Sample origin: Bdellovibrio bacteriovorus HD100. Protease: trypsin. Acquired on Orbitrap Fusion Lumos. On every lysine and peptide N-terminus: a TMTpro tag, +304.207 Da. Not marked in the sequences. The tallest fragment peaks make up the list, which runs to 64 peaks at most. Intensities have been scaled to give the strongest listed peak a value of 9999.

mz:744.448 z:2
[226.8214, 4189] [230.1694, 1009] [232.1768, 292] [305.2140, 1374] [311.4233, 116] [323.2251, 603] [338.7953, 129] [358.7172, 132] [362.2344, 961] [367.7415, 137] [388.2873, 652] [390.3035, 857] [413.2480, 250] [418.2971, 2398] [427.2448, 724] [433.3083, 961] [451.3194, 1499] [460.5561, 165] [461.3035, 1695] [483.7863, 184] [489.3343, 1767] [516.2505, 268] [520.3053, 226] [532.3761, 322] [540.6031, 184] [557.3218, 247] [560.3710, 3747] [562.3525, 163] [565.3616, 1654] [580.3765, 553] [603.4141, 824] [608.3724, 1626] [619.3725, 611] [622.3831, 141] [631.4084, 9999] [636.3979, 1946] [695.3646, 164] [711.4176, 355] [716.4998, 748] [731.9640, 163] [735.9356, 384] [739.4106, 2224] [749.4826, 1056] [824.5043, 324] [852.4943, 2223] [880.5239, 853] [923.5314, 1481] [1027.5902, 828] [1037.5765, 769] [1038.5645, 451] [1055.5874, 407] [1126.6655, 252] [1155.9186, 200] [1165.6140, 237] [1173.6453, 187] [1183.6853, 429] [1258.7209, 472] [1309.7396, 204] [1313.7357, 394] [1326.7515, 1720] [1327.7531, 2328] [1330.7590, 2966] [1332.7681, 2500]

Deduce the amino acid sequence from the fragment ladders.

The precursor has m/z 744.448 and charge 2+, which gives a neutral mass of 1486.881 Da.

y series | from C-terminus | start H2O + H+ (19.018):
y1 451.3194: +432.3016 = K(+304.21)
y2 565.3616: +114.0422 = N
y3 636.3979: +71.0363 = A
y4 749.4826: +113.0847 = L/I
y5 880.5239: +131.0413 = M
y6 1027.5902: +147.0663 = F
y7 1126.6655: +99.0753 = V
How far from the last y ion to MH+? 361.22 = G with the terminal +304.21

The b-ion series, read from the N-terminus, with a start of 1.007 (one proton):
b1 362.2344: +361.2271 = G with the terminal +304.21
b2 461.3035: +99.0691 = V
b3 608.3724: +147.0689 = F
b4 739.4106: +131.0382 = M
b5 852.4943: +113.0837 = L/I
b6 923.5314: +71.0371 = A
b7 1037.5765: +114.0451 = N
The gap from the last b ion to the whole peptide (MH+, less water) is 432.30, which corresponds to K(+304.21)

The match is GVFMLANK (calculated mass 1486.883 Da). The steps do not tell L from I, so the letters chosen there are not shown by the ladders.

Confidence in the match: 99%
Ion assignments: tag ion (305.2140), b1 (362.2344), a2 (433.3083), y1 (451.3194), b2 (461.3035), y2 (565.3616), a3 (580.3765), b3 (608.3724), y3-NH3 (619.3725), y3 (636.3979), a4 (711.4176), precursor-NH3²⁺ (735.9356), b4 (739.4106), y4 (749.4826), a5 (824.5043), b5 (852.4943), y5 (880.5239), b6 (923.5314), y6 (1027.5902), b7 (1037.5765), y7 (1126.6655)